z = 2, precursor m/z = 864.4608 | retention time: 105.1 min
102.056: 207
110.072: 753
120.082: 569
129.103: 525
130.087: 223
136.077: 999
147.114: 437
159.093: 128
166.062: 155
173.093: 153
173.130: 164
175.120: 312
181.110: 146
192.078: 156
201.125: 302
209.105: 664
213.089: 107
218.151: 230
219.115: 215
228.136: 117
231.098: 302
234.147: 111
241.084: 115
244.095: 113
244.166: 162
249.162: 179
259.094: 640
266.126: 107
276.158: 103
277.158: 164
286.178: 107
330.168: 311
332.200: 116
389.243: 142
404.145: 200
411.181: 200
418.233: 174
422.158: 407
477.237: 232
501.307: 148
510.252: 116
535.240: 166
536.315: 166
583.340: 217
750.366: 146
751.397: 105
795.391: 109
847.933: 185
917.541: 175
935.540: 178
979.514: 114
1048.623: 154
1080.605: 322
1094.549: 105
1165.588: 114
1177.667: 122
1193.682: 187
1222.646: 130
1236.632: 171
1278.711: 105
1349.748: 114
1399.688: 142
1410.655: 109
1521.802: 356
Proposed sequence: EEYLLYTDKEILAK, 0.99
Bond coverage: 7 of 13; From protein: 10 kDa heat shock protein, mitochondrial (CAALFM_C114090WA, A0A1D8PFU8); Position in protein: 89-102; Species: Candida albicans; Observed mass: 1726.907 Da
Fragment assignments:
136.077: imm. Y
259.094: b2+
129.103: y1-H2O+
147.114: y1+
422.158: b3+
1080.605: y9+
231.098: a2+
201.125: y2-NH3+
218.151: y2+
130.087: y1-NH3+
102.056: a1+
404.145: b3-H2O+
1193.682: y10+
917.541: y8+
535.240: b4+
241.084: b2-H2O+

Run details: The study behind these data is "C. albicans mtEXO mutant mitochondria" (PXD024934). Organism of origin: Candida albicans. Conditions of this sample: material: isolated mitochondria; extract: FASP trypsin digest. Proteolytic enzyme: trypsin. The spectra come from LTQ Orbitrap Elite, and fragmentation was by HCD.